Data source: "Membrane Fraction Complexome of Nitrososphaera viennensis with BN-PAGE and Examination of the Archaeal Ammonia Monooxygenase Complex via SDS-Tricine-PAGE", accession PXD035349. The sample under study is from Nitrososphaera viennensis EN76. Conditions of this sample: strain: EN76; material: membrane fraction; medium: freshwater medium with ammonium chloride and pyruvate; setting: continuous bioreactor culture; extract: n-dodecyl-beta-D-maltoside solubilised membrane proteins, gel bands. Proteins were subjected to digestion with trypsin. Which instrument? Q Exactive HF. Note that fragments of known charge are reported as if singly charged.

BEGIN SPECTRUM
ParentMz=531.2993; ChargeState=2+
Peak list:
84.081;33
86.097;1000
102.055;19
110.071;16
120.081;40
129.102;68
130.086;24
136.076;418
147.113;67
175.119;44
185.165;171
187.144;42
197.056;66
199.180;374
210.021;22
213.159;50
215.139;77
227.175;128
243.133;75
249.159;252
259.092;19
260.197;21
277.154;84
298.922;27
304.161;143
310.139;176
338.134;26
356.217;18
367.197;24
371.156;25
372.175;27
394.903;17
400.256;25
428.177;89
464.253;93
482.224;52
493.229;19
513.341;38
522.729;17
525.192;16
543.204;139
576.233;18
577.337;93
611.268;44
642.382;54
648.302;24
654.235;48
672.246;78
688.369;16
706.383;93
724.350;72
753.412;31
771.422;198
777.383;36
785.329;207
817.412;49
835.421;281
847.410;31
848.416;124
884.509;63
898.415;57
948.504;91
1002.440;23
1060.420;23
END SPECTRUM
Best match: ILEELGM(+15.99)IK [99%]
PTMs: oxidation on M7 | Elemental formula: C47H84N10O15S | Error: +0.2 ppm | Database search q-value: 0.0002 | Protein: Monovalent cation/proton antiporter-2 family protein (NVIE_020730, A0A060HLG2) | Protein positions: 157-165 | Measured neutral mass: 1060.584 Da | Order taken from the database: G6-M7
Assignments: immonium L/I (86.097) | a2 (199.180) | y7 (835.421) | y7-CH4SO (771.422) | b2 (227.175) | y4 (464.253) | y6 (706.383) | y5 (577.337) | y8 (948.504) | int(LE-CO) (215.139) | int(LE) (243.133) | y1-H2O (129.102) | y1 (147.113) | y8-CH4SO (884.509) | y6-CH4SO (642.382) | y7-H2O (817.412) | y5-CH4SO (513.341) | immonium K-NH3 (84.081) | int(LEE) (372.175) | y4-CH4SO (400.256) | y1-NH3 (130.086) | y2 (260.197) | immonium E (102.055) | int(EE) (259.092) | b3 (356.217) | y6-H2O (688.369)